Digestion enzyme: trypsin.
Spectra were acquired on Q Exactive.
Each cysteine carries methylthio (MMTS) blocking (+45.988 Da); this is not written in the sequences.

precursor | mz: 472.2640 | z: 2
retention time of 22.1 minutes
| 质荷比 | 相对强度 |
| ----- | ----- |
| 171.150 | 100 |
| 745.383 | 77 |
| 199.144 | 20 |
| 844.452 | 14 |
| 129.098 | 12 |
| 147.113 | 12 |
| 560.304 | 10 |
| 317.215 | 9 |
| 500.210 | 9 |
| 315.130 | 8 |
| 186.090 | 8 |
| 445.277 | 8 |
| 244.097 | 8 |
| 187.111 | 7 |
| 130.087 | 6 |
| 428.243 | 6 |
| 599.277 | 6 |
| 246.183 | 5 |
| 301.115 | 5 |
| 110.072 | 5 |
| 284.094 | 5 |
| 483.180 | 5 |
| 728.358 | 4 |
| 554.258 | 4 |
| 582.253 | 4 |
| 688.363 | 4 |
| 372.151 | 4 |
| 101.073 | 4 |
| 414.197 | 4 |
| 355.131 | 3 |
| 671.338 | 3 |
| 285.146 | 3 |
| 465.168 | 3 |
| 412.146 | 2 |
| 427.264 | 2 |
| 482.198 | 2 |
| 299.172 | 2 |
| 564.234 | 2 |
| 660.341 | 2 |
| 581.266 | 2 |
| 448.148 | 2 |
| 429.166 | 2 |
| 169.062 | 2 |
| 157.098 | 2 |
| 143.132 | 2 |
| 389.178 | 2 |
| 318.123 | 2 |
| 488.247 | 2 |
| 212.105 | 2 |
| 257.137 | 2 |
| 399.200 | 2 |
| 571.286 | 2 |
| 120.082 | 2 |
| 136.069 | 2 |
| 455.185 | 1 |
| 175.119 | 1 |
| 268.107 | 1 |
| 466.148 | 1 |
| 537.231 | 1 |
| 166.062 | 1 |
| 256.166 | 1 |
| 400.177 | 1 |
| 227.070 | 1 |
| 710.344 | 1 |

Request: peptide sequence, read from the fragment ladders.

The precursor at m/z 472.2640 with charge 2+ has a neutral mass of 942.513 Da.

Reading the y ions from the C-terminus, with water plus a proton (19.018) as the start:
y1 147.113: +128.095 = K
y2 246.183: +99.070 = V
y3 317.215: +71.032 = A
y4 445.277: +128.062 = Q
y5 560.304: +115.027 = D
y6 688.363: +128.059 = Q
y7 745.383: +57.020 = G
y8 844.452: +99.069 = V
Spacing between the final y ion and MH+: 99.07 = V

From a start of one proton (1.007), the b ions read from the N-terminal end:
b2 199.144: +198.137 = tentatively V + V
b3 256.166: +57.022 = G

The match is VVGQDQAVK (calculated mass 942.513 Da).

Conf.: near certain
Peak labels:
- 130.087: y1-NH3+
- 147.113: y1+
- 157.098: int VG
- 171.150: a2+
- 199.144: b2+
- 246.183: y2+
- 256.166: b3+
- 299.172: int QAV
- 301.115: int GQD
- 315.130: int DQA
- 317.215: y3+
- 372.151: int QDQ
- 414.197: int DQAV
- 427.264: y4-H2O+
- 445.277: y4+
- 560.304: y5+
- 671.338: y6-NH3+
- 688.363: y6+
- 728.358: y7-NH3+
- 745.383: y7+
- 844.452: y8+